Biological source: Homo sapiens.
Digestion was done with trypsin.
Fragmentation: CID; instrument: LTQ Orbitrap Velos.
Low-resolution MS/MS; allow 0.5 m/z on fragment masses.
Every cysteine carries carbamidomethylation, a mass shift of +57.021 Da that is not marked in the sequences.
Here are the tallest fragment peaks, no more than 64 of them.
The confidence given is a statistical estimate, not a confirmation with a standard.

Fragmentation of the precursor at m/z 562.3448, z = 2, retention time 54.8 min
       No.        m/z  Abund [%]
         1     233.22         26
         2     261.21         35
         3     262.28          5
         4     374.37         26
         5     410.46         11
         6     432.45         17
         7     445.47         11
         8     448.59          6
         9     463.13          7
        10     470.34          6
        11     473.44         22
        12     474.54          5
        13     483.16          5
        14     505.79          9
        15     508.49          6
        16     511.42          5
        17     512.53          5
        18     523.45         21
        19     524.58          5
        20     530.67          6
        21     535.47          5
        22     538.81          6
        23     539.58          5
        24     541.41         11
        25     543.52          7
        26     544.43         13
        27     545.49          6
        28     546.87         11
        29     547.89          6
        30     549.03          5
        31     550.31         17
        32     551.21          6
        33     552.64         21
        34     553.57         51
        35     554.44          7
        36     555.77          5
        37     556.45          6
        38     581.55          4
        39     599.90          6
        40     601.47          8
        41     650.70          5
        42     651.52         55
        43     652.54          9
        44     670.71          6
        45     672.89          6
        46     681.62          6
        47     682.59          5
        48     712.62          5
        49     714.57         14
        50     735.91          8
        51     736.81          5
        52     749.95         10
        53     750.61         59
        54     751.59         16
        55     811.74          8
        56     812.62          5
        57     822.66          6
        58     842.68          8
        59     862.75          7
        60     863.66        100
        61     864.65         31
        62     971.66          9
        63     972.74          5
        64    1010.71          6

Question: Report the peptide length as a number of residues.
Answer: Its length is 9 residues.

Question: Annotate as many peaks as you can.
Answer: {"410.46": "y3 +QEK[+6.0201]", "523.45": "y4 +L", "651.52": "y5 +Q", "750.61": "y6 +V", "863.66": "y7 +L", "432.45": "y7^2+", "1010.71": "y8 +F", "261.21": "b2 +LF", "374.37": "b3 +L", "473.44": "b4 +V", "601.47": "b5 +Q", "714.57": "b6 +L", "842.68": "b7 +Q", "971.66": "b8 +E", "233.22": "a2", "445.47": "a4", "553.57": "precursor-18^2+", "474.54": "b4 isotope", "524.58": "y4 isotope", "652.54": "y5 isotope", "751.59": "y6 isotope", "864.65": "y7 isotope", "972.74": "b8 isotope"}

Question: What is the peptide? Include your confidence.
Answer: LFLVQLQEK[+6.0201] (high)